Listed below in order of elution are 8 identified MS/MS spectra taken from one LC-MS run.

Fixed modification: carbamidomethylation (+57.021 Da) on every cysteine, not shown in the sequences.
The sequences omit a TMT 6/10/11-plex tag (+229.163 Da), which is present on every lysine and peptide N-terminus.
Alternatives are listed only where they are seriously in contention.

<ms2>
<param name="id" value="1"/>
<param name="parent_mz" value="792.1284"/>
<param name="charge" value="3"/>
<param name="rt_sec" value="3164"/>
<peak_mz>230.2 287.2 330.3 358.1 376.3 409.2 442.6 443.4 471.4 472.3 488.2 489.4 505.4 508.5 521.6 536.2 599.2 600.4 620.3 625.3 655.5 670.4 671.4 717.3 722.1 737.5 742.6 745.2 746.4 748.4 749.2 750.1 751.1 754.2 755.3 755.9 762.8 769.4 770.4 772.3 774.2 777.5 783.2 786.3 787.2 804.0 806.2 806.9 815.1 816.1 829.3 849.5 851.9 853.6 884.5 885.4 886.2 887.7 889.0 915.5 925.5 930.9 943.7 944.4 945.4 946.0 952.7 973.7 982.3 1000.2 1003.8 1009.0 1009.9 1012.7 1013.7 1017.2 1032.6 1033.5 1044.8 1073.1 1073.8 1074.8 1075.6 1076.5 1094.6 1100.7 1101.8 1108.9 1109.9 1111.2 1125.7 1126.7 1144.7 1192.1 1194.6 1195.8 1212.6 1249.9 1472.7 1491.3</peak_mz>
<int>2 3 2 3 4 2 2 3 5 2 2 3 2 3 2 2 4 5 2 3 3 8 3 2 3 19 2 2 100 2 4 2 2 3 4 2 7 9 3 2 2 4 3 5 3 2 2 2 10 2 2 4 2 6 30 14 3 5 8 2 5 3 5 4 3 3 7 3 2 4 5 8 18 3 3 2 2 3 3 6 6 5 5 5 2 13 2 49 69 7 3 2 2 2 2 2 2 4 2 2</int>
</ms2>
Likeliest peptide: GALQAVDQLSLFRPLCK (confidence 99%)
Peak assignments: 746.4 (y4+); 884.5 (b7+); 885.4 (b7+ iso1); 815.1 (b13++); 769.4 (b6+); 670.4 (b5+); 1009.0 (y15++); 952.7 (y14++); 471.4 (b3+); 599.2 (b4+); 376.3 (y1+); 770.4 (b6+ iso1); 671.4 (b5+ iso1); 287.2 (b1+); 1012.7 (b8+); 358.1 (b2+); 625.3 (y8++); 1044.8 (y16++); 1125.7 (b9+); 536.2 (y2+); 1032.6 (y6-NH3+); 330.3 (a2+); 472.3 (b3+ iso1); 1212.6 (b10+); 1126.7 (b9+ iso1)

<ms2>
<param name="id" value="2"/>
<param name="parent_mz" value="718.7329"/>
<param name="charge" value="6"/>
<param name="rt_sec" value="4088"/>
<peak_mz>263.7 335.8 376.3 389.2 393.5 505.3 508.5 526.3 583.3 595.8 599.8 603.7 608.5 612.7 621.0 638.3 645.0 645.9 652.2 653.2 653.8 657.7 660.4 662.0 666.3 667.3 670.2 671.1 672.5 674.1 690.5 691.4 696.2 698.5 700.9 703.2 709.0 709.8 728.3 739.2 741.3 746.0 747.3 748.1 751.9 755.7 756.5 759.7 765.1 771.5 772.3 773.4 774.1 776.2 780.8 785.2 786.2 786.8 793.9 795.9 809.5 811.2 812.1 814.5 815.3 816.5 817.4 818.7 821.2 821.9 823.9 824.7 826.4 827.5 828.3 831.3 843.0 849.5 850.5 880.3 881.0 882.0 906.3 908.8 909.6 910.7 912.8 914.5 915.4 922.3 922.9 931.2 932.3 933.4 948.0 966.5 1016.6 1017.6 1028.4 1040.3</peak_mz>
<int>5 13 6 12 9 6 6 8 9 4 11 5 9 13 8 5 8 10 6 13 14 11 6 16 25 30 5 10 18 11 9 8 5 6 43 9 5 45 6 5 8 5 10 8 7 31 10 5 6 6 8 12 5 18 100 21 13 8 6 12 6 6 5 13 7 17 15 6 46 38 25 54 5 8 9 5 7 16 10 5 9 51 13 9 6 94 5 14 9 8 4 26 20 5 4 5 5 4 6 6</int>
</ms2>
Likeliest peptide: QGGLGPIRIPLLSDLTHQISKDYGVYLEDSGHTLR (confidence 99%)
Peak assignments: 709.8 (b18+++); 755.7 (y13++); 931.2 (b16++); 785.2 (y7+); 914.5 (y8+); 786.2 (y7+ iso1); 335.8 (y6++); 389.2 (y3+); 674.1 (y12++); 583.3 (y5+); 915.4 (y8+ iso1); 393.5 (y7++); 526.3 (y4+)

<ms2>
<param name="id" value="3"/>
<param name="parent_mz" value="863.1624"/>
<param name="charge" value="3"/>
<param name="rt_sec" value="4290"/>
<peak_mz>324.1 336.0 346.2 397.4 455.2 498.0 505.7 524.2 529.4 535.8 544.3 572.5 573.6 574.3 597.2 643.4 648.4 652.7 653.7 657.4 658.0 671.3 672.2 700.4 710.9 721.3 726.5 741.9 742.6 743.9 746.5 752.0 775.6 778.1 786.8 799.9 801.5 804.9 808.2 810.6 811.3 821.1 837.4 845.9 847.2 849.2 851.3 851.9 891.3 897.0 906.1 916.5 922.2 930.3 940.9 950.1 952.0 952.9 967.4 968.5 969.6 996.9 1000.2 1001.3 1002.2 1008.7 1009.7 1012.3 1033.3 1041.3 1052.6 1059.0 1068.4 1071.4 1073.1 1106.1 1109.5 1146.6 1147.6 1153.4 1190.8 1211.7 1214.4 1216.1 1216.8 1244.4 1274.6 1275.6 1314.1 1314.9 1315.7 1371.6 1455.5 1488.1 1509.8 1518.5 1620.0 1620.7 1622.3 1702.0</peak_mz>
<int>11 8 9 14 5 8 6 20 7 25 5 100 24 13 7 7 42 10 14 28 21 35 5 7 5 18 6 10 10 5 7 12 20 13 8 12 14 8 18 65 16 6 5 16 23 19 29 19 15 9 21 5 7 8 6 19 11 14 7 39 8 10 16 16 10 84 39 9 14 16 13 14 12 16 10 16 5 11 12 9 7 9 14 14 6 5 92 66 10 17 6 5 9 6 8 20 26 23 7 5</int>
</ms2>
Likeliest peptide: WIFQDNLQPFTPSLVPVK (confidence 99%)
Peak assignments: 572.5 (y3+); 1274.6 (b8+); 1008.7 (b15++); 1275.6 (b8+ iso1); 810.6 (b11++); 648.4 (a3+); 968.5 (y7+); 671.3 (y4+); 657.4 (y10++); 573.6 (y3+ iso1); 1518.5 (b10+); 950.1 (b14-H2O++); 721.3 (y11++); 801.5 (b11-H2O++); 1033.3 (b6+); 1052.6 (y8-NH3+); 778.1 (y12++); 1146.6 (b7+); 969.6 (y7+ iso1); 529.4 (b2+); 1216.8 (y9+); 1371.6 (b9+); 672.2 (y4+ iso1)

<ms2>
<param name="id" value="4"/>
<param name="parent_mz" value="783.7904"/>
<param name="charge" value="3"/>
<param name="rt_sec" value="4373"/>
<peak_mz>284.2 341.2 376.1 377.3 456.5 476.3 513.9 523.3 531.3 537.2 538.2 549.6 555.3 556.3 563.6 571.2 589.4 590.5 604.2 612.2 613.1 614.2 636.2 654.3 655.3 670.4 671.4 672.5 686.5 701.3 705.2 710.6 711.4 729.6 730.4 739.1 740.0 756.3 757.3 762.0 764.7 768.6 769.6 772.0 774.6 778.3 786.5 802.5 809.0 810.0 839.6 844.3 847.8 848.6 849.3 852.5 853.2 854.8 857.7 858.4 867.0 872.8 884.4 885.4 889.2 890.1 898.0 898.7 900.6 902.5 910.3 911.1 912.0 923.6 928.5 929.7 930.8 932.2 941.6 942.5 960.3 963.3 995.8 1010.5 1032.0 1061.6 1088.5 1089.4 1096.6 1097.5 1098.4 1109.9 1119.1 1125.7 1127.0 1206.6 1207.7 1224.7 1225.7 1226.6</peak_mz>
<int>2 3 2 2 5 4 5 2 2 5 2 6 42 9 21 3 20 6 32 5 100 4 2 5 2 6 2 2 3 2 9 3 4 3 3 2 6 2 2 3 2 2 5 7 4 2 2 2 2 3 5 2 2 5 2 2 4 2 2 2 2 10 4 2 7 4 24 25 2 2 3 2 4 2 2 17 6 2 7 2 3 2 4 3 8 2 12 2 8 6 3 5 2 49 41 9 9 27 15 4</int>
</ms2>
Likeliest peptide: FVLPVSGPVPWGTEVPGLIR (confidence 99%)
Peak assignments: 613.1 (y11++); 1125.7 (b9+); 555.3 (y5+); 604.2 (y11-H2O++); 1224.7 (y11+); 898.0 (b15++); 563.6 (b9++); 589.4 (b3+); 929.7 (b7+); 1225.7 (y11+ iso1); 1088.5 (b19++); 872.8 (b6+ or y17-NH3++); 1206.6 (y11-H2O+); 556.3 (y5+ iso1); 705.2 (b11++); 1207.7 (y11-H2O+ iso1); 941.6 (y9+); 930.8 (b7+ iso1); 590.5 (b3+ iso1); 476.3 (b2+); 884.4 (y8+); 686.5 (b4+); 885.4 (y8+ iso1); 942.5 (y9+ iso1)

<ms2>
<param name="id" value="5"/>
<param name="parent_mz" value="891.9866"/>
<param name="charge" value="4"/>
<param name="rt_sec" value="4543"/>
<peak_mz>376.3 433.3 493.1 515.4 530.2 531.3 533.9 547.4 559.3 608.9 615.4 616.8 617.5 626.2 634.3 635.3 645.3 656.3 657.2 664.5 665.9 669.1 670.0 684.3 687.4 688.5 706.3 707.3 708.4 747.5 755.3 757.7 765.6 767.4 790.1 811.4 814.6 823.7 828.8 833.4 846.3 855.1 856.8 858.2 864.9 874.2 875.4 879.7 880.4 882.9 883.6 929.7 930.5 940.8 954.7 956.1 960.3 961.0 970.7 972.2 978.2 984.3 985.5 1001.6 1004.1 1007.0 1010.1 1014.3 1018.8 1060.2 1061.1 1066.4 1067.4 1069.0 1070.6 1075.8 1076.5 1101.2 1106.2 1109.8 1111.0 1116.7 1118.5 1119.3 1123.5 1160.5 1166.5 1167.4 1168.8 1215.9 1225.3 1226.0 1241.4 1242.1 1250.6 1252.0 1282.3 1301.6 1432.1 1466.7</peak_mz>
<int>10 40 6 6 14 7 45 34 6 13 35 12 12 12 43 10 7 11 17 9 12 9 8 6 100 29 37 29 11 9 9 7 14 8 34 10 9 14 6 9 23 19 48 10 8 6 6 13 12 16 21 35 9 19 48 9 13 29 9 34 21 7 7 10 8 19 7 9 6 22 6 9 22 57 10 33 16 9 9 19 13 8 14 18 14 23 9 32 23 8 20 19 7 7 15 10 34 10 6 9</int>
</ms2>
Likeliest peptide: VGETAPPNAYTVTDLVEYSIVIQQLSNGK (confidence 99%)
Peak assignments: 687.4 (b5+); 1069.0 (y17++); 533.9 (b9++); 634.3 (y4+); 433.3 (y2+); 615.4 (b10++); 929.7 (b16++); 790.1 (y12++); 547.4 (y3+); 1075.8 (b18++); 961.0 (y15++); 688.5 (b5+ iso1); 1168.8 (y19++); 1225.3 (b21++); 1119.3 (b19++); 1250.6 (y20++); 823.7 (b14++); 635.3 (y4+ iso1); 376.3 (y1+); 814.6 (b14-H2O++); 1066.4 (b9+ or b18-H2O++); 747.5 (y5+); 1215.9 (y9+); 1116.7 (y8+); 875.4 (y6+); 515.4 (b3+)

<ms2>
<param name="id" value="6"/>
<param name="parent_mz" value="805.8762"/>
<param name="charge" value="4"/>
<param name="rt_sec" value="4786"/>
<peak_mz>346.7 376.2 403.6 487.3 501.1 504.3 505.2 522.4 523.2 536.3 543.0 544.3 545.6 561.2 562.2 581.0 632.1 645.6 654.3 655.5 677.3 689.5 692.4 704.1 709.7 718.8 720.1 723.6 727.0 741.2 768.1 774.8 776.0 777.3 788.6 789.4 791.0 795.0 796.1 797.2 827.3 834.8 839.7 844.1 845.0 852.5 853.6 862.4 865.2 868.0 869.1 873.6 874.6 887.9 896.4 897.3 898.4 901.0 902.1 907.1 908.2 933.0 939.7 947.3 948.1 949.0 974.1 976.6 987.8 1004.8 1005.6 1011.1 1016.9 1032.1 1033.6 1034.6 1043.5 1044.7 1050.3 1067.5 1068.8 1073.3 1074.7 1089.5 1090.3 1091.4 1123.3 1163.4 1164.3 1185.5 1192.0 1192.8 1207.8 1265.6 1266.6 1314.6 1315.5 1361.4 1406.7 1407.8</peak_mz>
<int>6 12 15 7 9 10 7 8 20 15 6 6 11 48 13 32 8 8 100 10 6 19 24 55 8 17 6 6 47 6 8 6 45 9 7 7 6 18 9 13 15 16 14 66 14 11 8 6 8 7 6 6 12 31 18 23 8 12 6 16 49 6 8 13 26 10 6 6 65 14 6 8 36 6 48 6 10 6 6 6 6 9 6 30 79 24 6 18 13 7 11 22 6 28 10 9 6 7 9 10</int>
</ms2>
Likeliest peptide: EGSGGGGGMDDIFSHIFGGGLFGFMGNQSR (confidence 99%)
Peak assignments: 561.2 (y5+); 887.9 (y26+++); 1089.5 (b21++); 692.4 (y6+); 896.4 (y8+); 1163.4 (b22++); 1004.8 (b19++); 947.3 (b17++); 562.2 (y5+ iso1); 1192.0 (b23++); 1043.5 (y9+); 504.3 (y4+); 522.4 (y9++); 346.7 (y6++); 544.3 (y5-NH3+); 1044.7 (y9+ iso1)

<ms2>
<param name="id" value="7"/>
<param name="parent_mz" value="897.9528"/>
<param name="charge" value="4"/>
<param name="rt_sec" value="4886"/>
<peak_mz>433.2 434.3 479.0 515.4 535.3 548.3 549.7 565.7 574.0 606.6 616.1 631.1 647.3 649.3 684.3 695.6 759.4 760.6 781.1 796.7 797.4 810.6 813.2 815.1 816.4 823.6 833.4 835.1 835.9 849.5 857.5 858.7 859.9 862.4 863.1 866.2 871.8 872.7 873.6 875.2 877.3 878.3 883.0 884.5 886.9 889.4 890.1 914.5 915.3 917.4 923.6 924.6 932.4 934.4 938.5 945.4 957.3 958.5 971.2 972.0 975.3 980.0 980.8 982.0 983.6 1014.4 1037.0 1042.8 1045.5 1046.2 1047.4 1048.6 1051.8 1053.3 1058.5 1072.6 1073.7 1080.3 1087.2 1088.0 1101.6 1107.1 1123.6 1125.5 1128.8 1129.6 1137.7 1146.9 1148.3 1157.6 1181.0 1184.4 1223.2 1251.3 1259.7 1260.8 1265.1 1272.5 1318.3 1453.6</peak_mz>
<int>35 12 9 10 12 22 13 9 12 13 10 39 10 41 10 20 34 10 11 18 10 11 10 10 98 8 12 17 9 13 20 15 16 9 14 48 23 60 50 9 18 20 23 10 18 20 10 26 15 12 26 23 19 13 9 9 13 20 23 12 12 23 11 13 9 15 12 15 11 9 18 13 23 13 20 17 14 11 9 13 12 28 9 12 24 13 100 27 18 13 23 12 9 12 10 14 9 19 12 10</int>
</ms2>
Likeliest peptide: AFGAAGETIVIEELLDGEEVSCLCFTDGK (confidence 99%)
Peak assignments: 816.4 (b14++); 872.7 (b15++); 866.2 (y13++); 649.3 (y4+); 433.2 (y2+); 759.4 (b13++); 923.6 (y14++); 980.0 (y15++); 548.3 (y3+); 958.5 (b17++); 1047.4 (b9+); 1260.8 (b22++); 934.4 (b8+); 1048.6 (b9+ iso1); 833.4 (b7+); 434.3 (y2+ iso1); 1259.7 (b11+); 647.3 (b5+)

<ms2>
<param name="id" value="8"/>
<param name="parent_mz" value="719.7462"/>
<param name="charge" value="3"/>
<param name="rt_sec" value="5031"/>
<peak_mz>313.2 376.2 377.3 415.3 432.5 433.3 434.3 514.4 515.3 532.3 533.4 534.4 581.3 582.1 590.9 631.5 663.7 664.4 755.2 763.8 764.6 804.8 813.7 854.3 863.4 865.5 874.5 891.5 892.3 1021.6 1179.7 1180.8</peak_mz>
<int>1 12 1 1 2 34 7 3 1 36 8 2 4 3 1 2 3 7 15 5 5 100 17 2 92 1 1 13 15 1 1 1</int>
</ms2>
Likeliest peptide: LSDESIFSAFLSVVGK (confidence 90%)
Peak assignments: 804.8 (b13-H2O++); 863.4 (b14++); 532.3 (y3+); 433.3 (y2+); 813.7 (b13++); 755.2 (b12-H2O++); 891.5 (b15++); 376.2 (y1+); 533.4 (y3+ iso1); 434.3 (y2+ iso1); 763.8 (b12++); 581.3 (b9-H2O++); 663.7 (b10++); 514.4 (y3-H2O+); 631.5 (y4+); 377.3 (y1+ iso1); 874.5 (b6+); 515.3 (y3-H2O+ iso1)

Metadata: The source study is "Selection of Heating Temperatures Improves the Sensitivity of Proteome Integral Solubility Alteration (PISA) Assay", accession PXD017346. Source organism: Homo sapiens. Conditions of this sample: material: cell line lysate. Protein cleavage by trypsin. Instrument: Orbitrap Fusion, CID. Expect fragment mass errors of up to 0.5 m/z.